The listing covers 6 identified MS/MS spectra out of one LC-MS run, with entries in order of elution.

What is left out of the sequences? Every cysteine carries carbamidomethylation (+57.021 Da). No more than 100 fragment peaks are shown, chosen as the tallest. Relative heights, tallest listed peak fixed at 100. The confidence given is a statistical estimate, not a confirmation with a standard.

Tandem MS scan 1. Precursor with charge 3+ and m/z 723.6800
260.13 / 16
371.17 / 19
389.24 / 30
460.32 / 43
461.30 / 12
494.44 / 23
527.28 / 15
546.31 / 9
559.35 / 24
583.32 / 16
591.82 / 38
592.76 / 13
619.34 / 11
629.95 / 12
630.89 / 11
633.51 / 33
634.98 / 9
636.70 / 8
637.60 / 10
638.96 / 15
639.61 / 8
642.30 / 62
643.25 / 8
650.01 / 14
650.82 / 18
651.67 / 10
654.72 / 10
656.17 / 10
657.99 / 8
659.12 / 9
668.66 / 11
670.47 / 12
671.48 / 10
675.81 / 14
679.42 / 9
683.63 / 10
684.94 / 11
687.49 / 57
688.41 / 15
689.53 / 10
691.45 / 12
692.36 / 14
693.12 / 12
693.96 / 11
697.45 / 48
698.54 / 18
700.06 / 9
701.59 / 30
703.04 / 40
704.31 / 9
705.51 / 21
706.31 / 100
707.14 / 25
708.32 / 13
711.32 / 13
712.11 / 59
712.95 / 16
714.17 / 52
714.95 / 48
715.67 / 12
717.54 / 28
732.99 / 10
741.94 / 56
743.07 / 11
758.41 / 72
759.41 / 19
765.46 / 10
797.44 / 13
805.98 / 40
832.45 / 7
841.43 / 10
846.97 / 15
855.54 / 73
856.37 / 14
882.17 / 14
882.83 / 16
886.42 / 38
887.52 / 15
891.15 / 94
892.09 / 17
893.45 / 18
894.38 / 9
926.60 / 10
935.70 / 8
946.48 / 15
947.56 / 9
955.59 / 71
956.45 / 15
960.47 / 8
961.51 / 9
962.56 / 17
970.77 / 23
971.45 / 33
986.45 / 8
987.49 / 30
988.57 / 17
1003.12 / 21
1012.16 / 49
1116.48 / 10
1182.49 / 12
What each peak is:
260.13  y2 +LK
389.24  y3 +E
460.32  y4 +A
559.35  y5 +V
687.49  y6 +Q
758.41  y7 +A
886.42  y8 +Q
987.49  y9 +T
494.44  y9++
1116.48  y10 +E
638.96  y11++ +C
703.04  y12++ +Q
935.70  y16++
971.45  y17++ +A
371.17  b4
893.45  b8
527.28  b9++ +C
1182.49  b10 +E
591.82  b10++
642.30  b11++ +T
706.31  b12++ +Q
741.94  b13++ +A
805.98  b14++ +Q
855.54  b15++ +V
891.15  b16++ +A
955.59  b17++ +E
1012.16  b18++ +L
697.45  b12-H2O++
461.30  y4 isotope
688.41  y6 isotope
759.41  y7 isotope
887.52  y8 isotope
894.38  b8 isotope
988.57  y9 isotope
Rank 1: VEAAHQEQCETQAQVAELK, 0.99
Calculated monoisotopic mass: 2168.0168 Da | Matched intensity: 55% | Bond coverage: 15 of 18

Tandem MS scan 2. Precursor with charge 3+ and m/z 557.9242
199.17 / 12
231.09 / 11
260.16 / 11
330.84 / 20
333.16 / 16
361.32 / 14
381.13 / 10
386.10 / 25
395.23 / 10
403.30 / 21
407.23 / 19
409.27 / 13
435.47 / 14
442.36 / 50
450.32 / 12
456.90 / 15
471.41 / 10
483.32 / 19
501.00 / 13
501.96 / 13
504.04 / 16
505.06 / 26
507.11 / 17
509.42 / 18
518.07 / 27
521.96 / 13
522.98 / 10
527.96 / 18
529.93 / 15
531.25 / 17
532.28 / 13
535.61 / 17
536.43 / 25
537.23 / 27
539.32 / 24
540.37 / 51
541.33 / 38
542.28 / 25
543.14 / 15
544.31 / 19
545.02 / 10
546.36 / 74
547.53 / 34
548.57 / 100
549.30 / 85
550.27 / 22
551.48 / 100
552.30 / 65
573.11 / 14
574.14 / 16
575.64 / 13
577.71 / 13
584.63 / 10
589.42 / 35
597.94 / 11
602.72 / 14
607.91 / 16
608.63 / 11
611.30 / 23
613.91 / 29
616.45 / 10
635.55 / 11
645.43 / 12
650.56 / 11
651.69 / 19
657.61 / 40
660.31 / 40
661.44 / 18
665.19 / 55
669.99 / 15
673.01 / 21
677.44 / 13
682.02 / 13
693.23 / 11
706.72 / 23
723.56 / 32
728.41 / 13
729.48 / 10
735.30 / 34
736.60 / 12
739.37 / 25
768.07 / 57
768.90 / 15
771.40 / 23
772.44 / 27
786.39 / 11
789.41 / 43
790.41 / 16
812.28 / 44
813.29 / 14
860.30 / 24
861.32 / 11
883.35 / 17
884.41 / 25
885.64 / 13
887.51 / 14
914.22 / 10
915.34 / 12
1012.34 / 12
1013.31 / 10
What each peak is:
403.30  y3 +QKK
518.07  y4 +D
589.42  y5 +A
660.31  y6 +A
789.41  y7 +E
395.23  y7++
860.30  y8 +A
657.61  y11++ +FCF
739.37  y12++ +Y
768.07  y13++ +G
505.06  b4
665.19  b5 +C
812.28  b6 +F
883.35  b7 +A
442.36  b7++
1012.34  b8 +E
577.71  b10++ +AA
661.44  y6 isotope
790.41  y7 isotope
813.29  b6 isotope
861.32  y8 isotope
Rank 1: HGYFCFAEAADQKK, 0.99
Calculated monoisotopic mass: 1670.7511 Da | Matched intensity: 26% | Bond coverage: 11 of 13

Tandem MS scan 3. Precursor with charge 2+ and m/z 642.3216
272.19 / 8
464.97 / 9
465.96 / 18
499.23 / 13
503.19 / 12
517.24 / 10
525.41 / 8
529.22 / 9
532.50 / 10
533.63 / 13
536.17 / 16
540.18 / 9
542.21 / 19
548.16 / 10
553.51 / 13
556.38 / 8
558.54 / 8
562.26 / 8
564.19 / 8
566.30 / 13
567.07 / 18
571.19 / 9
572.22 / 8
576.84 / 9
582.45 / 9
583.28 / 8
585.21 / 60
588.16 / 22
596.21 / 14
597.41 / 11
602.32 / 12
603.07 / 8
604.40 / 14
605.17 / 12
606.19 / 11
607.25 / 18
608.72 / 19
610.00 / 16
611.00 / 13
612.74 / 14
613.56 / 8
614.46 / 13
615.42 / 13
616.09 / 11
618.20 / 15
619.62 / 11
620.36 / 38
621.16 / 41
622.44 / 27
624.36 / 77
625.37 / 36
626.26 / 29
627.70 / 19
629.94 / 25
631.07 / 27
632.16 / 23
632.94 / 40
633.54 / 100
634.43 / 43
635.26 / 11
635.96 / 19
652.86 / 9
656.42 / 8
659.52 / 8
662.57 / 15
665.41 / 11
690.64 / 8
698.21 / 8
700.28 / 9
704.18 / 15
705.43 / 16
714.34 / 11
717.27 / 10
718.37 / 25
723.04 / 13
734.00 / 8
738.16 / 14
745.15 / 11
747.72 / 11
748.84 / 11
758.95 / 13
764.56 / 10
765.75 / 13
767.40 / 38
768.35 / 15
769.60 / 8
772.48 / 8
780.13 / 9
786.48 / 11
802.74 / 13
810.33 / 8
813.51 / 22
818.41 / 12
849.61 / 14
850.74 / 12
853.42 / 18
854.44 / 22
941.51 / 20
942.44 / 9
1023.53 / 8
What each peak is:
767.40  y6
854.44  y7 +S
941.51  y8 +S
272.19  b3 +SLA
517.24  b6 +ASS
614.46  b7 +P
499.23  b6-H2O
633.54  prec-H2O++
768.35  y6 isotope
942.44  y8 isotope
Rank 1: SLAASSPFYGQR, 0.90
Calculated monoisotopic mass: 1282.6306 Da | Matched intensity: 15% | Bond coverage: 5 of 11

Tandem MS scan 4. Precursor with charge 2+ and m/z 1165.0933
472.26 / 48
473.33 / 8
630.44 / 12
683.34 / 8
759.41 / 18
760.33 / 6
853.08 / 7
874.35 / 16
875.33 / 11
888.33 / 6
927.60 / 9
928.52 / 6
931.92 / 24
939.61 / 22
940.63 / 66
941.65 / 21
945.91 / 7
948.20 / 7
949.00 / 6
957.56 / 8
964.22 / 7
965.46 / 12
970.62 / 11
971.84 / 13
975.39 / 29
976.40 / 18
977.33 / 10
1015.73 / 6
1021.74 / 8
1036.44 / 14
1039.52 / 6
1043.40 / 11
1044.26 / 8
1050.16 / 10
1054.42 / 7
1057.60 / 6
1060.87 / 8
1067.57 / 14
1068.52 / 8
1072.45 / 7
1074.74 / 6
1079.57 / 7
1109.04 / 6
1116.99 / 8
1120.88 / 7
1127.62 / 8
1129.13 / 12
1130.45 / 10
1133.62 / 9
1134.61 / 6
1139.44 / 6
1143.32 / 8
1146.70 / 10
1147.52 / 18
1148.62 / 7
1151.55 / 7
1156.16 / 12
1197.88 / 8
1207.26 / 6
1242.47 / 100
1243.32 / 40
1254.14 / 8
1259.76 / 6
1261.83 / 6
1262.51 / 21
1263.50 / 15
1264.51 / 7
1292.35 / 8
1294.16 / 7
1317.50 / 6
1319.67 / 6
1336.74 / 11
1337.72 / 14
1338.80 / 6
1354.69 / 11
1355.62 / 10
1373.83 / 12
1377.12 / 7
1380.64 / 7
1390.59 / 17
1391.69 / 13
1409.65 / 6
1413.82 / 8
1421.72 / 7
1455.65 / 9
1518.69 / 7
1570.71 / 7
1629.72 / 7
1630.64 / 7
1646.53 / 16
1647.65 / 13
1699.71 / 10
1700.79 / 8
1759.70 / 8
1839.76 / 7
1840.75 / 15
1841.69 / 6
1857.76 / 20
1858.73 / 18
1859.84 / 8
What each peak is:
472.26  y4
630.44  y6 +GT
759.41  y7 +E
874.35  y8 +D
975.39  y9 +T
1262.51  y11 +TW
1390.59  y12 +Q
1518.69  y13 +Q
1759.70  y15 +IQ
683.34  b6
1067.57  b9 +QQQ
1354.69  b11 +TW
1455.65  b12 +T
1570.71  b13 +D
1699.71  b14 +E
1857.76  b16 +GT
1629.72  y14-NH3
1151.55  b10-NH3
1337.72  b11-NH3
1839.76  b16-H2O
1840.75  b16-NH3
1039.52  a9
1156.16  prec-H2O++
473.33  y4 isotope
760.33  y7 isotope
875.33  y8 isotope
976.40  y9 isotope
1068.52  b9 isotope
1263.50  y11 isotope
1338.80  b11-NH3 isotope
1355.62  b11 isotope
1391.69  y12 isotope
1630.64  y14-NH3 isotope
1700.79  b14 isotope
1841.69  b16-NH3 isotope
1858.73  b16 isotope
Rank 1: LLQSQIQQQTWTDEGTPSIR, 0.99
Calculated monoisotopic mass: 2328.1710 Da | Matched intensity: 37% | Bond coverage: 10 of 19

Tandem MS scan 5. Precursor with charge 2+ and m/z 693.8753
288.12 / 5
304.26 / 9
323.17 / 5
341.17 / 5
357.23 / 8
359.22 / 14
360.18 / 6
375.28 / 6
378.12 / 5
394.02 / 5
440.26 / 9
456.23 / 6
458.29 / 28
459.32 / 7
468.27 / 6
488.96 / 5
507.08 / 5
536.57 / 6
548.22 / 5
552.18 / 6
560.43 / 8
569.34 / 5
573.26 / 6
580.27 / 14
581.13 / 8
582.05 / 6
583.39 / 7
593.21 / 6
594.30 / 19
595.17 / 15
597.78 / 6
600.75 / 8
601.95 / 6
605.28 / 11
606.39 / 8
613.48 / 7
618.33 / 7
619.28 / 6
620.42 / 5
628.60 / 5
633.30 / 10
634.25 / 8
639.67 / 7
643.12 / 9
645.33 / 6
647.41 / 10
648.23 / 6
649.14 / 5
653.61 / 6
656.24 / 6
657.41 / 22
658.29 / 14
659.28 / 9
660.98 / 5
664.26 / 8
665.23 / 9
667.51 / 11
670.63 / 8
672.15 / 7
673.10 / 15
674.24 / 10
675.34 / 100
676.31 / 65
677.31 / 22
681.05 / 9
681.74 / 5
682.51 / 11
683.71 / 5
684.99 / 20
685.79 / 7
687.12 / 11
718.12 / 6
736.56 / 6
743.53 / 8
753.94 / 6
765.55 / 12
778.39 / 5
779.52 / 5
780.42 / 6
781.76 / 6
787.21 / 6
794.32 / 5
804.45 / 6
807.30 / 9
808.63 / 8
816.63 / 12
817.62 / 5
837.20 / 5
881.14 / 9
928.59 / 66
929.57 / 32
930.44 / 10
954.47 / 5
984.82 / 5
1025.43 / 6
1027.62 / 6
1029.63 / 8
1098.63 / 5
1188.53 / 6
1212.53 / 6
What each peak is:
304.26  y2 +ER
954.47  y7
1025.43  y8 +A
1188.53  y9 +Y
1212.53  b10
675.34  b6-H2O
580.27  y4 or b5
807.30  y6 or b7
684.99  prec-H2O++
Rank 1: VVYAFLNLYER, 0.98
Calculated monoisotopic mass: 1385.7343 Da | Matched intensity: 17% | Bond coverage: 5 of 10

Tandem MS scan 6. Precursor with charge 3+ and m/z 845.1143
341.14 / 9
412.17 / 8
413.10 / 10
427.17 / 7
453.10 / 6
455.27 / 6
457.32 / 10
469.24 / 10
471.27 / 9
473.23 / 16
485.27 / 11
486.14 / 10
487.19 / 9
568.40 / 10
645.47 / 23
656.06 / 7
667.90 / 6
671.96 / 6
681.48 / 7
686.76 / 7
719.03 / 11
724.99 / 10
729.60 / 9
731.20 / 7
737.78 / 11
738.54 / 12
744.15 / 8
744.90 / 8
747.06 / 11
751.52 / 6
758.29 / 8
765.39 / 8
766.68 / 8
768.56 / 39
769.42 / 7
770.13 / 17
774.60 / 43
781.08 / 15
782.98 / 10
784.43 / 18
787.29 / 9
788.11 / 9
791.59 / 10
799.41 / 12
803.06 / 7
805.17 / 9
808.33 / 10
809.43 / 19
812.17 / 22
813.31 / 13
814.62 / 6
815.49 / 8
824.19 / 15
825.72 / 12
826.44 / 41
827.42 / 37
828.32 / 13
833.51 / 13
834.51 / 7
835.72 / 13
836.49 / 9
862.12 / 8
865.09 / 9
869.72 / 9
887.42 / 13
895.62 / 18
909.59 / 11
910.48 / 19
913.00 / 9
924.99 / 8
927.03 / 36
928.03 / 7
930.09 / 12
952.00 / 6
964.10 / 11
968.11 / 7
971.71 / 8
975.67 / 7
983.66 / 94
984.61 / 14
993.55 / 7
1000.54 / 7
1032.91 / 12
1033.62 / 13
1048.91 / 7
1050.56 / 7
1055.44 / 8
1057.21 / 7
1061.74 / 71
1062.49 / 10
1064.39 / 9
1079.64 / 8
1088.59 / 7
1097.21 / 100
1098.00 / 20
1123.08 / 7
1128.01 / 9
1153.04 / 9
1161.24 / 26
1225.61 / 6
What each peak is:
645.47  y12++
869.72  y15++ +DWF
927.03  y16++ +D
983.66  y17++ +L
1061.74  y19++ +GV
1097.21  y20++ +A
1161.24  y21++ +Q
774.60  y21+++
341.14  b3 +VLQ
412.17  b4 +A
469.24  b5 +G
568.40  b6 +V
681.48  b7 +L
913.00  b17++
719.03  y13++ or b13-H2O++
768.56  a8 or y21-H2O+++
Rank 1: VLQAGVLDDWFPLQGGQGQVHLR, 0.99
Calculated monoisotopic mass: 2532.3237 Da | Matched intensity: 36% | Bond coverage: 9 of 22

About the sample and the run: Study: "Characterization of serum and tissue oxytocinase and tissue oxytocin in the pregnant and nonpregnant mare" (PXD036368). The analysed material came from Equus caballus. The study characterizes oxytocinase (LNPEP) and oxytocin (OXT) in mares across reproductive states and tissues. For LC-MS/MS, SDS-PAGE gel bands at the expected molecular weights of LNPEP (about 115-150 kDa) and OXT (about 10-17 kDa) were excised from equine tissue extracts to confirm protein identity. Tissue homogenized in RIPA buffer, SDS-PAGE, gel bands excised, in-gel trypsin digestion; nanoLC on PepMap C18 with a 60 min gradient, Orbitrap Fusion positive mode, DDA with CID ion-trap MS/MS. Digested with trypsin. Instrument used: Orbitrap Fusion. Fragments were measured at unit resolution, so match them within 0.5 m/z.